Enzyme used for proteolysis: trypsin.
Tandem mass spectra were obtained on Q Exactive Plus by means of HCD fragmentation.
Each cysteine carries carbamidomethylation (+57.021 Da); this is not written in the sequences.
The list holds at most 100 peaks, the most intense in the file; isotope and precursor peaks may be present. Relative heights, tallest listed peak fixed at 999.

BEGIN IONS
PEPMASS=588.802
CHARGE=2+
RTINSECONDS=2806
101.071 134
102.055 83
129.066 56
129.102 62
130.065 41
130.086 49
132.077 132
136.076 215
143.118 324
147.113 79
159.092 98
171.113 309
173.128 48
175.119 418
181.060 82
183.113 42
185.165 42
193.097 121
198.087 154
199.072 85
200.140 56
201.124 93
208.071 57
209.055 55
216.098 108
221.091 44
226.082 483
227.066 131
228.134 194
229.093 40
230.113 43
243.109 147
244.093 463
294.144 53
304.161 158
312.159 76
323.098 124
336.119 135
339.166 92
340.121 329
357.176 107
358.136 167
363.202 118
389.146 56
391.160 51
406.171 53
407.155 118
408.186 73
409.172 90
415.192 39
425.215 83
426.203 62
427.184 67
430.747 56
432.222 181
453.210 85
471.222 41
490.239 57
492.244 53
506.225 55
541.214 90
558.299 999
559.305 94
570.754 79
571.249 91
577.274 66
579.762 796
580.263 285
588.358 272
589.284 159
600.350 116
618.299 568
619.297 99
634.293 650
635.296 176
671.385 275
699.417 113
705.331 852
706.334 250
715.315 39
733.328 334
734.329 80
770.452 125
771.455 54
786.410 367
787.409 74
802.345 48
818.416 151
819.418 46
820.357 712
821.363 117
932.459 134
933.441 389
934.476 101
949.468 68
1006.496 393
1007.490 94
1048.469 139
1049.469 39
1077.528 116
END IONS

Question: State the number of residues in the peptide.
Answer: 11 residues.

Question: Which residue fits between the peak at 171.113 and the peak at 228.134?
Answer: Peak-to-peak difference 57.021; matches glycine (G), residue mass 57.021.

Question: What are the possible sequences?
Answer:
- VAGYDIPANTR [0.99]

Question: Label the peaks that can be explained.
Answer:
136.08 Y immonium
143.12 a2
171.11 b2
175.12 y1
200.14 a3
228.13 b3
336.12 internal GYD
407.16 internal AGYD
506.23 b5
558.30 y5
559.31 y5 M+1
671.39 y6
786.41 y7
787.41 y7 M+1
949.47 y8
1006.50 y9
1077.53 y10
Probably co-isolated: QDLSDWQER (2+), giving b2 244.09, y2 304.16, b3 357.18, y3 432.22, y4 618.30, y5 733.33, y6 820.36, y7 933.44, y8 1048.47